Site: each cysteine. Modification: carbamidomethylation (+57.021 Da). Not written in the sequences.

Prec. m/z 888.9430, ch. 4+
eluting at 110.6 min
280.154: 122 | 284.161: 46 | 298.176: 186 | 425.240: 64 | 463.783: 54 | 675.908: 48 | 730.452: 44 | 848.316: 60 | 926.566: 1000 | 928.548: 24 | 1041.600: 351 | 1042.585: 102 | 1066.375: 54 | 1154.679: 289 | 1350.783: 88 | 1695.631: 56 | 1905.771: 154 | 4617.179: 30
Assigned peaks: 730.452 = y6 | 926.566 = y8 | 463.783 = y8 2+ | 1041.600 = y9 | 1154.679 = y10 | 1350.783 = y12 | 675.908 = y12 2+ | 1695.631 = b15 | 848.316 = b15 2+ | 1905.771 = b17 | 284.161 = int(SPV) | 298.176 = int(PIS) | 425.240 = int(PVID)
Hits:
- DPNNSSEADSCHYAFPLPISPVIDPVTLEVIR	60%

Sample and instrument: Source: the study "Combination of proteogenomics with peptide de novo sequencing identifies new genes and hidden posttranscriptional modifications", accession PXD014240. Material from Sordaria macrospora was analysed. Sample conditions: strain: R19027 (wild type); genotype: wild type; genome: PRJNA391581; material: mycelium; time: 7 days; medium: BMM liquid medium; method: trypsin digestion, pH 8. Digestion: trypsin.